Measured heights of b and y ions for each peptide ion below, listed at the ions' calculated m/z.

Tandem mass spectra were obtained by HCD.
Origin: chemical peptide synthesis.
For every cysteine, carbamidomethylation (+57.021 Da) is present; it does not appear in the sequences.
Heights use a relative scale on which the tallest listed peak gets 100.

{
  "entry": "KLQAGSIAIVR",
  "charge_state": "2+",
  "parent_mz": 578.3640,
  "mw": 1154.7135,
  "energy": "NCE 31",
  "m_z": [175.119,242.186,274.187,370.245,387.271,441.282,457.775,458.309,571.393,658.425,715.446,786.483,882.541,914.542,981.609,1027.626],
  "intensity": [13,13,3,12,5,7,2,11,8,8,46,75,5,100,2,51],
  "ion": ["y1","b2","y2","b3","y3","b4","y9^2+","y4","y5","y6","y7","y8","b9","y9","b10","y10"]
}

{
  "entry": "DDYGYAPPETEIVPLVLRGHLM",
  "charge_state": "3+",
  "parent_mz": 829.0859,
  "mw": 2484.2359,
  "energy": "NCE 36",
  "m_z": [231.061,263.142,394.124,451.146,518.310,613.324,614.209,685.246,726.408,825.476,852.479,901.006,936.524,938.560,1035.613,1134.682,1247.766,1376.808],
  "intensity": [6,1,8,20,5,2,7,5,3,3,7,100,4,2,39,10,3,2],
  "ion": ["b2","y2","b3","b4","y9^2+","y5","b5","b6","y6","y7","y15^2+","y16^2+","y17^2+","y8","y9","y10","y11","y12"]
}

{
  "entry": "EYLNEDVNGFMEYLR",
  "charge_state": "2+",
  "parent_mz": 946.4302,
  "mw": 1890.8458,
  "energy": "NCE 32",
  "m_z": [175.119,288.203,293.113,406.197,451.266,520.240,580.309,649.283,711.349,764.310,858.418,863.378,915.439,1029.482,1128.551,1243.578,1372.620,1486.663,1599.747],
  "intensity": [29,16,76,10,33,5,20,5,33,3,17,2,59,100,48,61,30,45,10],
  "ion": ["y1","y2","b2","b3","y3","b4","y4","b5","y5","b6","y6","b7","y7","y8","y9","y10","y11","y12","y13"]
}

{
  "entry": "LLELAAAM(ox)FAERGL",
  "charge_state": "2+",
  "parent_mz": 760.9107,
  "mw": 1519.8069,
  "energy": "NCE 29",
  "m_z": [132.102,189.123,227.175,345.224,356.218,420.208,455.726,469.302,474.267,491.245,526.763,540.339,545.304,583.305,611.376,647.827,666.853,682.413,692.373,695.363,829.449,839.408,910.445,976.517,981.482,1047.554,1052.519,1165.603,1294.646,1407.730],
  "intensity": [1,1,72,17,92,2,2,18,18,3,4,18,20,6,11,3,3,6,30,2,3,35,68,2,100,1,86,38,36,3],
  "ion": ["y1","y2","b2","y3","b3","y7^2+","y8^2+","b4","y4","y9^2+","y10^2+","b5","y5","y11^2+","b6","y12^2+","b12^2+","b7","y6","b13^2+","b8","y7","y8","b9","y9","b10","y10","y11","y12","y13"]
}

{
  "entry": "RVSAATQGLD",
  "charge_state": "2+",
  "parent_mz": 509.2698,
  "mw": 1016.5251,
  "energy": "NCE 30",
  "m_z": [134.045,247.129,293.669,304.150,343.209,357.698,386.209,414.246,432.209,485.283,533.257,586.331,675.331,714.389,771.411,884.495],
  "intensity": [8,11,5,4,1,9,31,2,2,15,2,13,1,23,100,4],
  "ion": ["y1","y2","b6^2+","y3","b3","b7^2+","b8^2+","b4","y4","b5","y5","b6","y7","b7","b8","b9"]
}

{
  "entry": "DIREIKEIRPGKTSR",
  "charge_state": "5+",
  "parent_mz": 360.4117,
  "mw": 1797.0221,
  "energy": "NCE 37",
  "m_z": [175.119,182.103,193.113,229.118,246.150,262.151,274.661,305.523,323.188,363.199,385.219,391.235,401.238,442.745,457.780,491.294,514.262,522.301,548.315,577.338,586.349,627.346,645.368,755.441,785.463],
  "intensity": [72,4,2,5,2,100,1,1,19,67,52,3,20,2,66,7,38,75,15,3,12,13,42,3,1],
  "ion": ["y1","y3^2+","b3^2+","b2","y4^2+","y2","y5^2+","y8^3+","y6^2+","y3","b3","y10^3+","y7^2+","b7^2+","y8^2+","y4","b4","y9^2+","y5","b9^2+","y10^2+","b5","y6","b6","y13^2+"]
}

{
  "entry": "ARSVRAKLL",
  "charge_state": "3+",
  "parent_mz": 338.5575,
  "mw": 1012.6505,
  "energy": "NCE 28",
  "m_z": [132.102,228.146,245.186,285.677,315.178,321.196,385.243,393.763,414.246,441.785,641.384,769.479],
  "intensity": [27,2,3,8,2,4,100,2,3,25,2,2],
  "ion": ["y1","b2","y2","b5^2+","b3","b6^2+","b7^2+","y7^2+","b4","b8^2+","b6","b7"]
}

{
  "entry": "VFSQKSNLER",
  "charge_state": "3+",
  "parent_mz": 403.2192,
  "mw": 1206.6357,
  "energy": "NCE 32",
  "m_z": [175.119,247.144,304.162,373.711,417.246,437.741,481.257,531.289,554.791,618.321,746.416,874.474,961.506],
  "intensity": [28,6,10,18,10,2,28,20,14,100,71,7,4],
  "ion": ["y1","b2","y2","y6^2+","y3","y7^2+","y8^2+","y4","y9^2+","y5","y6","y7","y8"]
}

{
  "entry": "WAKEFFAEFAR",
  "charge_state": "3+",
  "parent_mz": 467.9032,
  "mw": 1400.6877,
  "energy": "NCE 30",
  "m_z": [175.119,197.116,246.156,258.124,297.156,386.219,393.224,405.203,505.243,515.261,522.267,572.793,593.304,608.311,662.330,740.373,809.398,880.435,887.441,1016.484],
  "intensity": [37,4,20,3,4,3,69,5,4,6,86,10,100,7,12,19,8,4,14,17],
  "ion": ["y1","y3^2+","y2","b2","y5^2+","b3","y3","b6^2+","b8^2+","b4","y4","y9^2+","y5","y10^2+","b5","y6","b6","b7","y7","y8"]
}

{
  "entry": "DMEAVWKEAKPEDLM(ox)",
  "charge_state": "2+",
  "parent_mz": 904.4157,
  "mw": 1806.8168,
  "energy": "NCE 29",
  "m_z": [166.053,247.075,279.137,376.117,447.154,546.223,620.260,631.808,681.342,716.861,732.302,748.355,765.351,781.382,819.392,821.893,846.902,948.434,989.440,1060.477,1076.529,1188.572,1262.609],
  "intensity": [28,26,16,54,100,44,69,10,12,19,13,18,18,12,18,13,20,28,18,29,23,27,29],
  "ion": ["y1","b2","y2","b3","b4","b5","y5","y10^2+","y11^2+","y12^2+","b6","y6","b13^2+","y13^2+","y7","b14^2+","y14^2+","y8","b8","b9","y9","b10","y10"]
}